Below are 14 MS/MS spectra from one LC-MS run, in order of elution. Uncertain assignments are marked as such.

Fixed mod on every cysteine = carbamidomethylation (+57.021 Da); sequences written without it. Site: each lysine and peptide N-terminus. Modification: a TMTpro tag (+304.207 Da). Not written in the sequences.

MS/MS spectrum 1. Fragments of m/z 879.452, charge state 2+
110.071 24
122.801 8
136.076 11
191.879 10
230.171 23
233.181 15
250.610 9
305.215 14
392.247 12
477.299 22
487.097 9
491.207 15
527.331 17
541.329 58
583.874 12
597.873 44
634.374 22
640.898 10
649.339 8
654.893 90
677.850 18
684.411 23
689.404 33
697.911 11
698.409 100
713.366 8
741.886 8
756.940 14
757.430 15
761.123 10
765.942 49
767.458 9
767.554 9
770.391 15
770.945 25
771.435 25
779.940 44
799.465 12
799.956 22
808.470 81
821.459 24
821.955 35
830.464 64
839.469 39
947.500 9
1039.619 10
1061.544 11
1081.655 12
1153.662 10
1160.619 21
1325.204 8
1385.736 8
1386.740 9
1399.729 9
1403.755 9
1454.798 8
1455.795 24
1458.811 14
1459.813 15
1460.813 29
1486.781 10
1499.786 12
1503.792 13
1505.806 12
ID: SKEQLNS(ph)YT (favoured) / SKEQLNSYT(ph) (outside chance)
These differ only in where the modification sits.
Peak identities, taking the likeliest candidate:
654.893 → b6++
830.464 → precursor-H3PO4++
541.329 → b4++
597.873 → b5++
689.404 → b7-H3PO4++
305.215 → whole tag
1081.655 → b4
392.247 → b1
136.076 → imm Y

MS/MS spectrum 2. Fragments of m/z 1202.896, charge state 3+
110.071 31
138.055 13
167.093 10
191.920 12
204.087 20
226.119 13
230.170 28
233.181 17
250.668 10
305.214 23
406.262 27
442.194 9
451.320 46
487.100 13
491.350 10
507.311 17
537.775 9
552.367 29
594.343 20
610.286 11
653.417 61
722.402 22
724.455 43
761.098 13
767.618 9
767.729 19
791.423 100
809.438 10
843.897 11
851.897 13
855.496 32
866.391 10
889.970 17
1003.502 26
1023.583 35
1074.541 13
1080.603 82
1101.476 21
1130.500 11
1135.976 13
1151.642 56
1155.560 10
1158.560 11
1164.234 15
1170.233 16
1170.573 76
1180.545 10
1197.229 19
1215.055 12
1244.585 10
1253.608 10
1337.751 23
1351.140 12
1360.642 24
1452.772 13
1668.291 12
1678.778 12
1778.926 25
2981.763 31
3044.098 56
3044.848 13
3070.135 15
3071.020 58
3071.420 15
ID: TTSQS(ph)PDAQASCGH(ox)PQTDSVAGPAMATTK (secure)
Peak identities:
791.423 → b5-H3PO4
1080.603 → y8
653.417 → y3
1151.642 → y9
451.320 → y1
724.455 → y4
1023.583 → y7
855.496 → y5
110.071 → imm H
552.367 → y2
406.262 → b1
1003.502 → b7-H3PO4
1778.926 → y15
305.214 → whole tag
1337.751 → y11
722.402 → b4
1101.476 → b7
594.343 → b3
1197.229 → precursor-NH3+++
889.970 → y15++
507.311 → b2
1170.233 → precursor-H3PO4+++
1074.541 → b8-H3PO4
226.119 → int(PQ)
1452.772 → y12
1215.055 → b21-H3PO4++
1351.140 → y24-NH3++
1253.608 → y22++
442.194 → int(PQTD)

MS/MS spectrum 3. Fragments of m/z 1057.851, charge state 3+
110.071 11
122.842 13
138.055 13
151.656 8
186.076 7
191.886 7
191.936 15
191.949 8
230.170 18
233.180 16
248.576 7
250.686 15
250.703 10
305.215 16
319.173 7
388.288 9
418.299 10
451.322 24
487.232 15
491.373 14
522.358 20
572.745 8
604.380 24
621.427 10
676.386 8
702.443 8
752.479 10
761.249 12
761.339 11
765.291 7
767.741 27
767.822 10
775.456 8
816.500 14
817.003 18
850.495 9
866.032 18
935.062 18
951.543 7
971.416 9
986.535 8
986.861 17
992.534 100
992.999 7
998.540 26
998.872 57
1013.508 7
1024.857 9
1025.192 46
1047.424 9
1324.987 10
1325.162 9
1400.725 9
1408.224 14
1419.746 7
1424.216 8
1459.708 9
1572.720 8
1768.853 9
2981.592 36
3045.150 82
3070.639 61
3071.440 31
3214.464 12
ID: LEEVKPVVEVHHQS(ph)EQES(ph)SGR (favoured)
Peak identities:
1025.192 → precursor-H3PO4+++
604.380 → b5++
817.003 → b9++ isotope
866.032 → b10++
305.215 → whole tag
816.500 → b9++
110.071 → imm H
418.299 → b1
775.456 → b4
676.386 → b3
702.443 → b7++
319.173 → y3

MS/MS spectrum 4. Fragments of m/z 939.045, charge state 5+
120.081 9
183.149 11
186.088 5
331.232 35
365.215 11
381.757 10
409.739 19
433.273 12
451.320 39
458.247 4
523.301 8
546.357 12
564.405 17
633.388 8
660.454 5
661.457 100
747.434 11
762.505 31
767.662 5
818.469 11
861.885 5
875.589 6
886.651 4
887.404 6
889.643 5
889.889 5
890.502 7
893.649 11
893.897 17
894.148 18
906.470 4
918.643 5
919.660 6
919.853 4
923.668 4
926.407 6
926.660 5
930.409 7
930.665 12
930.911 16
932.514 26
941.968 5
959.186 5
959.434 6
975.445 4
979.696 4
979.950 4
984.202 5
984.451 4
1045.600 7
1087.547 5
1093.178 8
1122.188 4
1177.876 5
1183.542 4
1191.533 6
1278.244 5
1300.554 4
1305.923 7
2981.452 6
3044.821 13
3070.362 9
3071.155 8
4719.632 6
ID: QLSNANIGQS(ph)PHTDDHSDTDHEEDRDNQQFLTPIK (uncertain) / QLSNANIGQSPHTDDHS(ph)DTDHEEDRDNQQFLTPIK (outside chance) / QLSNANIGQSPHTDDHSDT(ph)DHEEDRDNQQFLTPIK (outside chance)
These differ only in where the modification sits.
Peak identities, taking the likeliest candidate:
661.457 → y3
451.320 → y1
331.232 → y3++
762.505 → y4
932.514 → b6
564.405 → y2
433.273 → b1
546.357 → b2
747.434 → b4
818.469 → b5
381.757 → y4++
120.081 → imm F
633.388 → b3
1045.600 → b7
875.589 → y5
186.088 → int(NA)

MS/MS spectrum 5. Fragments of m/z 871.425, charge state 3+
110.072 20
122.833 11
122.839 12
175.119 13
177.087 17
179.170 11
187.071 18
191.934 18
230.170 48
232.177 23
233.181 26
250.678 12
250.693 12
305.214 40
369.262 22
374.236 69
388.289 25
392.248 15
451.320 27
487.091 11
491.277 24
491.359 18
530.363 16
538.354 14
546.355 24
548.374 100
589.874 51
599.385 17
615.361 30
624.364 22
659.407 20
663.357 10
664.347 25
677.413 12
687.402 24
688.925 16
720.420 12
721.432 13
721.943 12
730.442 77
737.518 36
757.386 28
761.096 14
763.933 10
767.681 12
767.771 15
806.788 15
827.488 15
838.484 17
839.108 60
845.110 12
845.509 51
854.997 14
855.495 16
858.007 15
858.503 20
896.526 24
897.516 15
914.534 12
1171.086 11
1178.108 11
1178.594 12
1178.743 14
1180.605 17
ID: KPASVSPTT(ph)PTS(ph)PTEGEAS (favoured) / KPASVSPTT(ph)PTSPT(ph)EGEAS (outside chance) / KPASVSPTT(ph)PT(ph)SPTEGEAS (outside chance)
These differ only in where the modification sits.
Peak identities, taking the likeliest candidate:
730.442 → b9-H3PO4++
589.874 → b6++
305.214 → whole tag
737.518 → b1
546.355 → b5++
369.262 → b1++
177.087 → y2
688.925 → b8++
1178.743 → b6

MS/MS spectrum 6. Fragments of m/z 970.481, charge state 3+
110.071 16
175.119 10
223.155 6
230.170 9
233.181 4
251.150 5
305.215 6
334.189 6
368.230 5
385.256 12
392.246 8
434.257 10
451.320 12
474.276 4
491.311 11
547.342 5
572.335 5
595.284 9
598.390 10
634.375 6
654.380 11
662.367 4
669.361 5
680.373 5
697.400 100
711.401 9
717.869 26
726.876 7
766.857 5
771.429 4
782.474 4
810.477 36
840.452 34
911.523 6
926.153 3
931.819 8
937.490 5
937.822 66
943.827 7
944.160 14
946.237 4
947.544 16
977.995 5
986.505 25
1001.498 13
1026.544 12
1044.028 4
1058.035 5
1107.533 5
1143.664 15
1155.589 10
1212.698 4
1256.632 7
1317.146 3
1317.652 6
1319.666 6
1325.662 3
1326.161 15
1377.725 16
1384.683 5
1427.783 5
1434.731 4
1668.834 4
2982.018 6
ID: SVYGVTDETQSQS(ph)PVHIPSQPIR (secure)
Peak identities:
697.400 → y6
937.822 → precursor-H3PO4+++
810.477 → b5
947.544 → y8
110.071 → imm H
1143.664 → y10
1001.498 → b16-H3PO4++
385.256 → y3
1026.544 → b7
654.380 → b3
491.311 → b2
175.119 → y1
1155.589 → b8
711.401 → b4
392.246 → b1
1256.632 → b9
911.523 → b6
334.189 → int(PVH)
223.155 → int(HI-CO)
305.215 → whole tag
1384.683 → b10
1058.035 → b17-H3PO4++
572.335 → y10++
1427.783 → y13-H3PO4
680.373 → y6-NH3
368.230 → y3-NH3
251.150 → int(HI)
474.276 → y8++
782.474 → a5

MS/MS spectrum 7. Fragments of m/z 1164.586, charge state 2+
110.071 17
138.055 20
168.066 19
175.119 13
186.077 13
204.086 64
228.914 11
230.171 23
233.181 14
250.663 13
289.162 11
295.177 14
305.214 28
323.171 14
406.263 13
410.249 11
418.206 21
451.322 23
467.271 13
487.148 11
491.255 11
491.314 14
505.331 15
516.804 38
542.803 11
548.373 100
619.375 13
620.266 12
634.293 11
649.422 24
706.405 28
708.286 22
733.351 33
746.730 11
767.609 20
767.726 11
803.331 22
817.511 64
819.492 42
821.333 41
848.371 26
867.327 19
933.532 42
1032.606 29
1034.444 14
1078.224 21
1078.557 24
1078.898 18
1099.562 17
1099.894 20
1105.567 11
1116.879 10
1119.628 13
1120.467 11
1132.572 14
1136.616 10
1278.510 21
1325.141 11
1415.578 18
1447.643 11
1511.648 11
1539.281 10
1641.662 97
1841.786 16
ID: GM(ox)Y(ph)DGPVYEVPATPK (probable)
Peak identities:
548.373 → y2
817.511 → y5
305.214 → whole tag
649.422 → y3
451.322 → y1
803.331 → b4-CH4SO
867.327 → b4
1132.572 → precursor-CH4SO++
1511.648 → b10
491.255 → b2-H2O
1447.643 → b10-CH4SO
1120.467 → b7

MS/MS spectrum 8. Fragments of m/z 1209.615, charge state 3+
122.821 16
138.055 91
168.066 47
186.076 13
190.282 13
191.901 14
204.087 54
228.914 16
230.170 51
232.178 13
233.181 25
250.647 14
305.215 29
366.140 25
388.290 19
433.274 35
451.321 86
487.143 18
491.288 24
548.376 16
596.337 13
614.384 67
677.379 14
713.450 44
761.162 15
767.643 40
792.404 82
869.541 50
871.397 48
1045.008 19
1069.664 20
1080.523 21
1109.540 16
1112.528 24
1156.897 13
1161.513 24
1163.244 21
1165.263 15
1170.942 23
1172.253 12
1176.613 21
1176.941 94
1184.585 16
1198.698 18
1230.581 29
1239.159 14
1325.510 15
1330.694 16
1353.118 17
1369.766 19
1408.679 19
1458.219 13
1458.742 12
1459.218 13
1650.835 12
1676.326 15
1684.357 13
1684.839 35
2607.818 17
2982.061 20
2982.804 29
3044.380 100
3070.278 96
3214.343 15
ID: GAYCDLS(ph)SEEEEKAGNESLGVVYK (favoured) / GAYCDLSS(ph)EEEEKAGNESLGVVYK (outside chance)
These differ only in where the modification sits.
Peak identities, taking the likeliest candidate:
1176.941 → precursor-H3PO4+++
451.321 → y1
614.384 → y2
869.541 → y5
871.397 → b5
713.450 → y3
433.274 → b2
305.215 → whole tag
1230.581 → b17-H3PO4++
1080.523 → b14-H3PO4++
1069.664 → y7
1408.679 → b21-H3PO4++
1369.766 → y10
1045.008 → b13-H3PO4++
1198.698 → y8
596.337 → b3
1458.219 → b22-H3PO4++

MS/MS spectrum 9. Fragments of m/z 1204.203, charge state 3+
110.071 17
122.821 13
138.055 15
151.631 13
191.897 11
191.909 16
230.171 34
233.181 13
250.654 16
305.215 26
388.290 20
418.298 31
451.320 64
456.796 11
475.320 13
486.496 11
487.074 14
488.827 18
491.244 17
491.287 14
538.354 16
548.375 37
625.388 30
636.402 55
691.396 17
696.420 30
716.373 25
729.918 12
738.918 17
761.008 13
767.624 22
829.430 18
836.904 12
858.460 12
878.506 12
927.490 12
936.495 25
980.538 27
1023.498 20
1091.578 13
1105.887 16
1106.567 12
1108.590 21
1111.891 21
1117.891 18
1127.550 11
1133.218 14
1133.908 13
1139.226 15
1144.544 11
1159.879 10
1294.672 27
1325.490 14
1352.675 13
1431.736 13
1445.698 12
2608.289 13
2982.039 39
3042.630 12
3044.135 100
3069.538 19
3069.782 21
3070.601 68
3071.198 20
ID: LGSETGSM(ox)S(ph)SISS(ph)AEQFHWQTQDGQK (outside chance) / LGSETGSM(ox)SS(ph)ISS(ph)AEQFHWQTQDGQK (outside chance) / LGSETGSM(ox)S(ph)SIS(ph)SAEQFHWQTQDGQK (outside chance) / LGSETGSM(ox)SS(ph)IS(ph)SAEQFHWQTQDGQK (outside chance)
These differ only in where the modification sits.
Peak identities, taking the likeliest candidate:
451.320 → y1
636.402 → y3
418.298 → b1
1294.672 → y8
980.538 → y6
305.215 → whole tag
716.373 → y9++
936.495 → b7
1108.590 → y7
110.071 → imm H
691.396 → b4
1431.736 → y9
475.320 → b2
1352.675 → b11-H3PO4
1091.578 → y7-NH3

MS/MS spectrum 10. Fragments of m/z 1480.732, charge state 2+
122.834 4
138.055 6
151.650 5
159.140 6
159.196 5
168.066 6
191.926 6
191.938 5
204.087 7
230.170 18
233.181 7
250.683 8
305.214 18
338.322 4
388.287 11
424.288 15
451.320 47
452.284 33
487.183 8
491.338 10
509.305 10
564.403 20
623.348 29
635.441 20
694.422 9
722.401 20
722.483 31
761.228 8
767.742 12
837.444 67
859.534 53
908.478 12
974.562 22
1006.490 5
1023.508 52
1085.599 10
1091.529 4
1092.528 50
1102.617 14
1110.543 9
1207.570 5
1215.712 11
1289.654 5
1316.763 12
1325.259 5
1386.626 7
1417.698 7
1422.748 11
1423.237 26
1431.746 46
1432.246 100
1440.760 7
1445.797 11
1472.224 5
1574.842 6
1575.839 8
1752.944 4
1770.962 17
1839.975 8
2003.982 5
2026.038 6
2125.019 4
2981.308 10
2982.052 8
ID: FGNVDADS(ph)PVEETIQDHSALK (secure)
Peak identities:
1432.246 → precursor-H3PO4++ isotope
837.444 → b5
859.534 → y5
1023.508 → b7
1092.528 → b8-H3PO4
451.320 → y1
1431.746 → precursor-H3PO4++
452.284 → b1
722.483 → y4
623.348 → b3
974.562 → y6
564.403 → y2
635.441 → y3
305.214 → whole tag
1770.962 → y13
424.288 → a1
1102.617 → y7
1316.763 → y9
908.478 → b6
1215.712 → y8
1445.797 → y10
509.305 → b2
1085.599 → y7-NH3
1839.975 → y14-H3PO4
1575.839 → y11 isotope
1417.698 → b11-H3PO4
1386.626 → b10
2026.038 → y16-H3PO4
1574.842 → y11
1472.224 → precursor-NH3++
1006.490 → b7-NH3
1752.944 → y13-H2O

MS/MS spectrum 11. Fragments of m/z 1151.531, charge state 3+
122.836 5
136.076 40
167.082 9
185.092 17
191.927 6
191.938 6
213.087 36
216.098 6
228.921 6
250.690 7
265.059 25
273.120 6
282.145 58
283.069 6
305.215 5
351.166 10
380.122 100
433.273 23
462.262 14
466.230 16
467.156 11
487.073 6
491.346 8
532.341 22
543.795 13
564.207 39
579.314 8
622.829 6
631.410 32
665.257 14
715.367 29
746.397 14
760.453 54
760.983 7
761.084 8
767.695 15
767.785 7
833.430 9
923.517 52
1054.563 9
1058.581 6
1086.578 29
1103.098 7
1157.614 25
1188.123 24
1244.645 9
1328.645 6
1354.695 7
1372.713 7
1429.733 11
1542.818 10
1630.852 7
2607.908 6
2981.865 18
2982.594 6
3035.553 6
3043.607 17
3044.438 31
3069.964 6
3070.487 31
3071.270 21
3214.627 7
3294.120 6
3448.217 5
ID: QVVEYYASQGISPGAPRPST(ph)PAM(ox)TPSPS(ph)P (uncertain) / QVVEYYASQGISPGAPRPS(ph)TPAM(ox)TPSPS(ph)P (outside chance)
These differ only in where the modification sits.
Peak identities, taking the likeliest candidate:
380.122 → y3
282.145 → y3-H3PO4
760.453 → b4
923.517 → b5
136.076 → imm Y
564.207 → y5
631.410 → b3
1086.578 → b6
265.059 → y2-H2O
1157.614 → b7
1188.123 → b20-H3PO4++
433.273 → b1
532.341 → b2
185.092 → y2-H3PO4
466.230 → y5-H3PO4
665.257 → y6
1429.733 → b10
467.156 → y4
1542.818 → b11
1054.563 → b17++
1244.645 → b8
1103.098 → b18++
1354.695 → b9-H2O
1372.713 → b9
283.069 → y2
216.098 → int(SQ)
273.120 → int(SQG)
1058.581 → a6
305.215 → whole tag

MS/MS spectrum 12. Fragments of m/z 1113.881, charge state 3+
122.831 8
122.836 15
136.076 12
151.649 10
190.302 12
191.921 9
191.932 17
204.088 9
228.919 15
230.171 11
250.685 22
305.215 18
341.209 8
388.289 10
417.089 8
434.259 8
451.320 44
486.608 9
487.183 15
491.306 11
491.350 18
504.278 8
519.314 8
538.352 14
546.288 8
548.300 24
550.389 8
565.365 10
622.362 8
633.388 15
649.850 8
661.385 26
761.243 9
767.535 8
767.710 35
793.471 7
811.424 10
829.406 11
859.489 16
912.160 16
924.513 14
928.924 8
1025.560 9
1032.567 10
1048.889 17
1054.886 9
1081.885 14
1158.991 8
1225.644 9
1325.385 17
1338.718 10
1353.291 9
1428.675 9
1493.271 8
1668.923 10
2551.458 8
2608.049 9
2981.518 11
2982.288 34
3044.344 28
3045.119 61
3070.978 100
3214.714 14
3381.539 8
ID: TGNAYLTAELST(ph)PDGSVADGEILDNK (uncertain) / TGNAYLTAELS(ph)TPDGSVADGEILDNK (outside chance) / TGNAYLTAELSTPDGS(ph)VADGEILDNK (outside chance)
These differ only in where the modification sits.
Peak identities, taking the likeliest candidate:
451.320 → y1
305.215 → whole tag
924.513 → b6
136.076 → imm Y
811.424 → b5
1338.718 → b10
565.365 → y2
1025.560 → b7
1225.644 → b9
793.471 → y4

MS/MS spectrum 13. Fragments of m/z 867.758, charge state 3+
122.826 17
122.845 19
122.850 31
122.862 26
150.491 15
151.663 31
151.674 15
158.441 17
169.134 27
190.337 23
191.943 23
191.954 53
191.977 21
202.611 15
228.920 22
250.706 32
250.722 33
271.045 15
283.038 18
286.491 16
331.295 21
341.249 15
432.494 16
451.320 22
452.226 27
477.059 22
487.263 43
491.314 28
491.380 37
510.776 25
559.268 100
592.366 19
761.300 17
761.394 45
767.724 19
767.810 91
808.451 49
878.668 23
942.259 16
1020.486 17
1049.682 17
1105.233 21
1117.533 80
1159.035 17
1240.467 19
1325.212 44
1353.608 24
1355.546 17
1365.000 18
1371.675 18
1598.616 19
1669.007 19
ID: SVTFS(ph)PDLGPVPPEGLGDYNR (probable)
Peak identities:
559.268 → y10++
1117.533 → y10
808.451 → b5-H3PO4
491.314 → b2
452.226 → y3
592.366 → b3
1020.486 → y9

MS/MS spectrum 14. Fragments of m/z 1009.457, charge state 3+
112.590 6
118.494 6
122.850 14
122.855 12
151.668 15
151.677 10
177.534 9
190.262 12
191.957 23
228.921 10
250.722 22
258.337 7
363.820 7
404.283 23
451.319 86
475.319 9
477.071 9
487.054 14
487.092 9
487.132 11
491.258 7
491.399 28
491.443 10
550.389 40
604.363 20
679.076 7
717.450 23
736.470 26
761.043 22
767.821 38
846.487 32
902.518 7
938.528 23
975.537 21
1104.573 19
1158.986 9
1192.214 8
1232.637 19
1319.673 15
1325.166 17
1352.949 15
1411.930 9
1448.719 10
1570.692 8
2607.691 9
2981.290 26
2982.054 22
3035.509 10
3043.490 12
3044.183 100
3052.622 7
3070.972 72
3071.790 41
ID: VAELEEEQSQGS(ph)S(ph)SYSDWVK (outside chance) / VAELEEEQSQGSS(ph)S(ph)YSDWVK (outside chance) / VAELEEEQSQGS(ph)SS(ph)YSDWVK (outside chance) / VAELEEEQSQGSS(ph)SY(ph)SDWVK (outside chance)
These differ only in where the modification sits.
Peak identities, taking the likeliest candidate:
451.319 → y1
550.389 → y2
846.487 → b5
736.470 → y3
404.283 → b1
938.528 → y5
717.450 → b4
975.537 → b6
604.363 → b3
1104.573 → b7
1232.637 → b8
1319.673 → b9
475.319 → b2

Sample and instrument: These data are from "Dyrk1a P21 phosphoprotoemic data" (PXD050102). Sample: Mus musculus. The protease here was trypsin. The spectra come from Orbitrap Fusion, and fragmentation was by HCD.